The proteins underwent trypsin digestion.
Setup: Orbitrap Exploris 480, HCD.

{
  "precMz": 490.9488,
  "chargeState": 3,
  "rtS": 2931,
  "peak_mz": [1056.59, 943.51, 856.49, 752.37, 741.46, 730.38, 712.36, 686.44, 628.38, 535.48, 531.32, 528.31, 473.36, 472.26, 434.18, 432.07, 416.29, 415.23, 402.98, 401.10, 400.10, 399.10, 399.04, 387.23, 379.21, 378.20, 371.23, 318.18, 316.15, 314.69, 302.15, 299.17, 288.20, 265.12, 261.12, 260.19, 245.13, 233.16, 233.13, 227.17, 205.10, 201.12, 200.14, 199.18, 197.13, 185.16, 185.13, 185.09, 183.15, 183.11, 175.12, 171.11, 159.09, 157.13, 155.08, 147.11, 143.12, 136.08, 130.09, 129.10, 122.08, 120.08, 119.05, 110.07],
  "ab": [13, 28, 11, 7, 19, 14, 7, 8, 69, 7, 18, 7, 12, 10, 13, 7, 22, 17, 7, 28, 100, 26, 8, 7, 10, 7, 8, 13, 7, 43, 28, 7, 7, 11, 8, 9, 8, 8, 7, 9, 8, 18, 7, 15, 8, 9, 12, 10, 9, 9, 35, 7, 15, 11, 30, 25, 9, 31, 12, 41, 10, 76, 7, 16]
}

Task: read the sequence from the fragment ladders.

From precursor m/z 490.9488 and charge 3+, the neutral mass comes to 1469.825 Da.

y ladder, read from the C-terminal end, beginning with water plus a proton (19.018):
y1 175.12: +156.10 = R
y2 288.20: +113.08 = L/I
y3 416.29: +128.09 = K
y4 531.32: +115.03 = D
y5 628.38: +97.06 = P
y6 741.46: +113.08 = L/I
y7 856.49: +115.03 = D
y8 943.51: +87.02 = S
y9 1056.59: +113.08 = L/I
Delta (MH+ - last y): 414.24 = a gap, left open

b series, reading in from the N-terminus, initial value a proton (1.007):
b2 155.08: +154.07 = a mass that would fit G + P
b3 302.15: +147.07 = F
b4 415.23: +113.08 = L/I
b5 528.31: +113.08 = L/I
b7 730.38: +202.07 = a mass that would fit A + M, or D + S

Together the steps give {154.07}FLLSDLPDKLR, with each open stretch written as its mass. L stands for leucine or isoleucine, which have the same mass.

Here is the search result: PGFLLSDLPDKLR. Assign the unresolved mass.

154.07 = PG (calculated 154.074)
The whole peptide comes to 1469.824 Da, against 1469.825 measured.

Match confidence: 0.99
Assignments:
immonium F: 120.08
y5: 628.38
y5 2+: 314.69
y1: 175.12
b2: 155.08
b3: 302.15
y8: 943.51
y3: 416.29
y6: 741.46
int(LS): 201.12
y4: 531.32
b4: 415.23
int(LL-CO): 199.18
b7: 730.38
y9: 1056.59
int(GFL): 318.18
y7: 856.49
y8 2+: 472.26
int(LL): 227.17
int(LS-H2O): 183.11
y6 2+: 371.23
int(GF): 205.10
int(LSD): 316.15
b7-H2O: 712.36
b5: 528.31
y3-NH3 2+: 200.14
y2: 288.20